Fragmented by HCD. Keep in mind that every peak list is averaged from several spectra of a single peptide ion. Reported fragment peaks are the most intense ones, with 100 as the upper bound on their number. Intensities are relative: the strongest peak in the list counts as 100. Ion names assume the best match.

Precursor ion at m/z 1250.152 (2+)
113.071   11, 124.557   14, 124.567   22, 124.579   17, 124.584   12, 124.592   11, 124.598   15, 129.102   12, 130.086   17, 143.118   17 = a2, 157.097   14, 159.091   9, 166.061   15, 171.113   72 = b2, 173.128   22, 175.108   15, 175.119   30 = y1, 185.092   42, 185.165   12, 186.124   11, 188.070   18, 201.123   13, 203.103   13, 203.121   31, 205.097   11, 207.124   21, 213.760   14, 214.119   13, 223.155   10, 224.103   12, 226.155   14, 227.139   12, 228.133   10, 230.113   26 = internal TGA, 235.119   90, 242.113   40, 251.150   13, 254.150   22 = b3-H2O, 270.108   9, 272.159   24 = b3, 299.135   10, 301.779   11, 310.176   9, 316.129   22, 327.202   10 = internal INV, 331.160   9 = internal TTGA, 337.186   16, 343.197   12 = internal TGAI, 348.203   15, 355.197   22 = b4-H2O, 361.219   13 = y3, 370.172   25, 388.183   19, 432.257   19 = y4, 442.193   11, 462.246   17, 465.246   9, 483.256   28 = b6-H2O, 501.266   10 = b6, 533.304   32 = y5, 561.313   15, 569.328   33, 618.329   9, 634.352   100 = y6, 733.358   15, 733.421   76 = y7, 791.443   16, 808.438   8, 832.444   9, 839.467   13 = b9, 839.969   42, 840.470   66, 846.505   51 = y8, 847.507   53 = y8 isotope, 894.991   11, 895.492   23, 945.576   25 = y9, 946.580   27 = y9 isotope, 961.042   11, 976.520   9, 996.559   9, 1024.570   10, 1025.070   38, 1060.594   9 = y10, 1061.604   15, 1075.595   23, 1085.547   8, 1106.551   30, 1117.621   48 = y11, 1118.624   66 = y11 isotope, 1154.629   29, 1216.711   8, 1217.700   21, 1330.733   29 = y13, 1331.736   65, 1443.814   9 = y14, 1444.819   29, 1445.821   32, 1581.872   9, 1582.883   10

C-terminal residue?
Arginine, symbol R.

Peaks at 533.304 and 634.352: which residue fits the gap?
Gap of 101.048 observed, consistent with residue mass 101.048 for threonine (T).

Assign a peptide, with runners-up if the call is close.
IGTTGAIQPH[Phospho]INVGDVLVTTASVR
Estimated probability: 99%

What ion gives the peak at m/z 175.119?
The signal at m/z 175.119 corresponds to y1, namely the last residue (R), charge 1+.